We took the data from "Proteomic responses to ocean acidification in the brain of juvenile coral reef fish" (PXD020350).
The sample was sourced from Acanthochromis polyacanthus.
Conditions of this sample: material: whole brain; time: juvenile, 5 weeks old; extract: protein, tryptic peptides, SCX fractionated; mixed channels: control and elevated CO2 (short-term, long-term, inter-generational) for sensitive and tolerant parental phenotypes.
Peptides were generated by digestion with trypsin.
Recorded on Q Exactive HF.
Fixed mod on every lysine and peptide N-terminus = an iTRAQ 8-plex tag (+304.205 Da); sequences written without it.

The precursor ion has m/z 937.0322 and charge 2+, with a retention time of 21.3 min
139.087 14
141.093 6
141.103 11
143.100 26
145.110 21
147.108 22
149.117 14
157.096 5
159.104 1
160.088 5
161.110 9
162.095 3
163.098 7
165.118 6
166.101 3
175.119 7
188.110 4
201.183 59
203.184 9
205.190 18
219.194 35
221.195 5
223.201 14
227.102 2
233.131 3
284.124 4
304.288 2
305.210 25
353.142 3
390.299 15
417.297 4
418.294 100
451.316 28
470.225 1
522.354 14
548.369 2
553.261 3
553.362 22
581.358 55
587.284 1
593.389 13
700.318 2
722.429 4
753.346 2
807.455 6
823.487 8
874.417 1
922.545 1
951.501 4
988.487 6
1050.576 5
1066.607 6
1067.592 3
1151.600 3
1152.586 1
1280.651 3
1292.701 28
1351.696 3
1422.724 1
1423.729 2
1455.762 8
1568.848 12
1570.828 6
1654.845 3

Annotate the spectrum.
227.102 [internal PE], 284.124 [internal PEG], 305.210 [cleaved tag], 390.299 [a1], 418.294 [b1], 451.316 [y1], 470.225 [internal PEGSV], 522.354 [y2], 553.362 [a2], 581.358 [b2], 593.389 [y3], 722.429 [y4], 807.455 [b4], 823.487 [y5], 922.545 [y6], 951.501 [b6], 1050.576 [b7], 1066.607 [y8], 1280.651 [b9], 1292.701 [y10], 1351.696 [b10], 1422.724 [b11], 1423.729 [b11 13C], 1455.762 [y11]

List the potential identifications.
LYPEGSVTEAAK
Assignment confidence: almost certain, 99%

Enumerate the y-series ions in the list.
y1, y2, y3, y4, y5, y6, y8, y10 and y11.

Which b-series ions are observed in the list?
b1, b2, b4, b6, b7, b9, b10 and b11.

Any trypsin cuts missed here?
No missed cleavages.

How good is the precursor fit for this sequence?
That is an error of +2.4 ppm, since the calculated m/z is 937.0300.